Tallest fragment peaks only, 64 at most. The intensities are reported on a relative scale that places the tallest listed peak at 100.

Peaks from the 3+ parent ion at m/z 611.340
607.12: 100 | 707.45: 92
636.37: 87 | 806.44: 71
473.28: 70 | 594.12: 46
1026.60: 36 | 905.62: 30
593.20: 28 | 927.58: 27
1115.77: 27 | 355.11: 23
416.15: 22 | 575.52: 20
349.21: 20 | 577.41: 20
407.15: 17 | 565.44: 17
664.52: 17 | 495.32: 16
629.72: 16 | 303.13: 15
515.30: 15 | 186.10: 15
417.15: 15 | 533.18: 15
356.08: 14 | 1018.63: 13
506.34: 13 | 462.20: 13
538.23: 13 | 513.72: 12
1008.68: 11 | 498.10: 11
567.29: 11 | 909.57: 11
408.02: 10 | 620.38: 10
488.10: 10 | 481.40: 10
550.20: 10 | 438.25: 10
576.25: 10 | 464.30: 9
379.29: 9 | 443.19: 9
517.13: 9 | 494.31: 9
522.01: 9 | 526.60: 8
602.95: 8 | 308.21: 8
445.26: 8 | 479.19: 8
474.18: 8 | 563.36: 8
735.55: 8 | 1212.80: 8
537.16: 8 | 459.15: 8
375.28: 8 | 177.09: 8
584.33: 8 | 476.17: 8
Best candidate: ANYLASPPLVVAYGLAGR
Estimated confidence: very strong, 99%
Formula: C85H134N22O23 | Theoretical neutral mass: 1830.9992 Da | Explained intensity: 59% | Cleavages seen: 14 of 17 | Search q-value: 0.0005 | Measured neutral mass: 1830.998 Da
Interpreted peaks: 607.12 (y12 2+), 707.45 (y7), 636.37 (y6), 806.44 (y8), 473.28 (y5), 1026.60 (b10), 905.62 (y9), 927.58 (b9), 1115.77 (y11), 416.15 (y4), 349.21 (b3), 303.13 (y3), 515.30 (b5-H2O), 186.10 (b2), 533.18 (b5), 1018.63 (y10), 462.20 (b4), 513.72 (b10 2+), 620.38 (b6), 464.30 (b9 2+), 445.26 (b4-NH3), 474.18 (y5 isotope), 563.36 (b11 2+), 1212.80 (y12)

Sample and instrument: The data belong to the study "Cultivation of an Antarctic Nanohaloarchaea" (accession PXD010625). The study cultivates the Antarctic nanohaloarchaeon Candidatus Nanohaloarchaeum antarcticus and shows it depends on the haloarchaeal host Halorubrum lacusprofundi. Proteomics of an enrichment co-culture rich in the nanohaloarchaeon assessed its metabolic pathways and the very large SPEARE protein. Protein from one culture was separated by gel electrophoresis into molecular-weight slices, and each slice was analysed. Sample conditions: run type: fraction series; organism: Candidatus Nanohaloarchaeum antarcticus with Halorubrum lacusprofundi (enrichment co-culture); material: cells (whole cell protein extract); extract: SDS-PAGE gel slice, in-gel trypsin digest; fraction: gel slice 175-315 kDa. Digestion protease: trypsin. Data were collected on Orbitrap Fusion Lumos. The fragment scans are low resolution (about ±0.5 m/z).